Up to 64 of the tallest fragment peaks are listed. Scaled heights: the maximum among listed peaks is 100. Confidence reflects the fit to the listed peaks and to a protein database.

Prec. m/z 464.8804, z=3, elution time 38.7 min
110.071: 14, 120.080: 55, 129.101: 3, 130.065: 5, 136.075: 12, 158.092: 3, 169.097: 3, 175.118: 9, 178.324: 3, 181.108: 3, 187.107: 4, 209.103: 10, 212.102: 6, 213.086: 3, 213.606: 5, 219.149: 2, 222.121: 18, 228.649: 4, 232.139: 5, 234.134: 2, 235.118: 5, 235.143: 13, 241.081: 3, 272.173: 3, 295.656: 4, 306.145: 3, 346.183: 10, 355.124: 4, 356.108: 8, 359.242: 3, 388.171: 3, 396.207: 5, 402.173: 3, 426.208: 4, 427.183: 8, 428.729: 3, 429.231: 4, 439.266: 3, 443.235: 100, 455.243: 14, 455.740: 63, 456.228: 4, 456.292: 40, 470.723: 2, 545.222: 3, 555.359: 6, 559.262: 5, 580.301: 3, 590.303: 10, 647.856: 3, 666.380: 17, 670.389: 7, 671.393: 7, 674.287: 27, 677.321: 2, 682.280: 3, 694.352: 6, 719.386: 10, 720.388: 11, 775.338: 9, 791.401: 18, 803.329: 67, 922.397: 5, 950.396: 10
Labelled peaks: 175.118 = y1 +R; 232.139 = y2 +G; 346.183 = y3 +N; 443.235 = y4 +P; 222.121 = y4^2+; 590.303 = y5 +F; 295.656 = y5^2+; 559.262 = b4; 674.287 = b5 +D; 803.329 = b6 +E; 402.173 = b6^2+; 950.396 = b7 +F; 158.092 = y1-17; 426.208 = y4-17; 213.606 = y4-17^2+; 775.338 = a6; 922.397 = a7; 212.102 = internal PN; 120.080 = Imm-F
Shortlist:
1) TRDWDEFPNGR 0.99
PTMs: none
Chemical formula: C60H85N19O20
Calculated mass: 1391.6218 Da
Share of listed intensity explained: 50%
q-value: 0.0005
Observed mass: 1391.619 Da
Stretches of unproven order: T1-W4

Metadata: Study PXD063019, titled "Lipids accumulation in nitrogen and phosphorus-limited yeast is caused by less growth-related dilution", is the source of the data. Species listed for the study: Yarrowia lipolytica and Rhodotorula toruloides. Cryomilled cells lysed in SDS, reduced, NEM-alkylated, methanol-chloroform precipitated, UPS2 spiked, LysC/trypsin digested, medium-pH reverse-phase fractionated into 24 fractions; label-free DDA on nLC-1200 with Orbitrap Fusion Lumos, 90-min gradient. Conditions of this sample: strain: IFO0880; material: cells; method: label-free data-dependent acquisition, Orbitrap Fusion Lumos. Cleaved with trypsin. The experiment used HCD for fragmentation.